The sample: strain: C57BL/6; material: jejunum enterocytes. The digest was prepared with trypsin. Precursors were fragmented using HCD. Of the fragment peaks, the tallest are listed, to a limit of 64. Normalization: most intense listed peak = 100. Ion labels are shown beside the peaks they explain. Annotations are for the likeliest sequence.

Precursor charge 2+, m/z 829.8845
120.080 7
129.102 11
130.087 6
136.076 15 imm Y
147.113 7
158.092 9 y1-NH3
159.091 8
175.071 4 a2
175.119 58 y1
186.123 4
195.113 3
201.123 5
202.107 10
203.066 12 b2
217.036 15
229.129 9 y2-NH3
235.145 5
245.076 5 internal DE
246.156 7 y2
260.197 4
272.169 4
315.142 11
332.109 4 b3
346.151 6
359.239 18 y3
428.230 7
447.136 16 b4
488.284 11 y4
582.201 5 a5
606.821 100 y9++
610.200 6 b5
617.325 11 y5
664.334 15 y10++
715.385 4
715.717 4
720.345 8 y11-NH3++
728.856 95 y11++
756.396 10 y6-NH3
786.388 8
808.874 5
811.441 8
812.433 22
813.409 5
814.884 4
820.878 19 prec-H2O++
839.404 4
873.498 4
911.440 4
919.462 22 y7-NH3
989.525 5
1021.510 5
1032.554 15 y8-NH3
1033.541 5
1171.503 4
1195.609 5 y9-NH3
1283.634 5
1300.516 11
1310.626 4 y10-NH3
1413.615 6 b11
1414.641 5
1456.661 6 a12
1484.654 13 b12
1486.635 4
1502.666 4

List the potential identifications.
  SDEDYLYREELAR [almost certain]

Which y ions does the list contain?
y1, y2, y3, y4, y5, y9, y10 and y11.